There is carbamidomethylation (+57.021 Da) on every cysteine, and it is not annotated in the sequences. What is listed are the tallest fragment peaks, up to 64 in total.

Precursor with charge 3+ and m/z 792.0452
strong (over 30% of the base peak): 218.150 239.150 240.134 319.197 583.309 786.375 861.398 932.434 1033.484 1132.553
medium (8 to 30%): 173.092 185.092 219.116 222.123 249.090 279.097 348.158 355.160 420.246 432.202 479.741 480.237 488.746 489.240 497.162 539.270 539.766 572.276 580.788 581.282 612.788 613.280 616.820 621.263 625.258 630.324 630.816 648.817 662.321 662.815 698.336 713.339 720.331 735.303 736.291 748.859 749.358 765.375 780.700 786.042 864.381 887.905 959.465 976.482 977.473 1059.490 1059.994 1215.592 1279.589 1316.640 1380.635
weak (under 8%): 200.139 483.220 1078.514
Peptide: QKDEHDKITM[Oxidation]VTAYDYTTAK
Est. probability: 99%
Other contenders: none close
Chemical formula: C102H160N26O37S | Intensity explained: 82% | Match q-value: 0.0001 | Organism: Roseburia intestinalis | Observed mass: 2373.114 Da | Residues the ladder does not order: D3-I8, A19-K20
Annotated peaks: {"218.15": "y2 +AK", "319.20": "y3 +T", "420.25": "y4 +T", "583.31": "y5 +Y", "698.34": "y6 +D", "861.40": "y7 +Y", "932.43": "y8 +A", "1033.48": "y9 +T", "1132.55": "y10 +V", "1279.59": "y11 +M[Oxidation]", "1380.64": "y12 +T", "1059.49": "y18²⁺", "749.36": "y19³⁺ +K", "200.14": "y2-H2O", "1215.59": "y11-CH4SO", "1316.64": "y12-CH4SO", "239.15": "b2-H2O", "240.13": "b2-NH3", "355.16": "b3-NH3", "483.22": "b4-H2O", "621.26": "b5-NH3", "735.30": "b6-H2O", "736.29": "b6-NH3", "864.38": "b7-NH3", "432.20": "b7-H2O²⁺", "976.48": "b8-H2O", "977.47": "b8-NH3", "488.75": "b8-H2O²⁺", "489.24": "b8-NH3²⁺", "1078.51": "b9-NH3", "539.27": "b9-H2O²⁺", "539.77": "b9-NH3²⁺", "612.79": "b10-H2O²⁺", "613.28": "b10-NH3²⁺", "662.32": "b11-H2O²⁺", "662.82": "b11-NH3²⁺", "713.34": "b12-NH3²⁺", "748.86": "b13-NH3²⁺", "887.91": "b15-NH3²⁺", "786.04": "p-H2O³⁺", "786.38": "p-NH3³⁺", "173.09": "TA internal", "249.09": "TM[Oxidation] internal", "279.10": "YD internal", "348.16": "TM[Oxidation]V internal", "497.16": "DEHD internal", "1059.99": "y18²⁺ iso1"}

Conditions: The biological source of the sample is Roseburia intestinalis L1-82. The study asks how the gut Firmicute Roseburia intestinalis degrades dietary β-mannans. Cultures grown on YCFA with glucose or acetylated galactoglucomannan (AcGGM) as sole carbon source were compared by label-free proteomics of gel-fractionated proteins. Recorded for this sample: strain: L1-82; genome: PRJNA30005; medium: YCFA with 0.5% glucose; time: mid-exponential phase. Cleavage enzyme: trypsin. Instrument used: Q Exactive. Fragmentation used: HCD.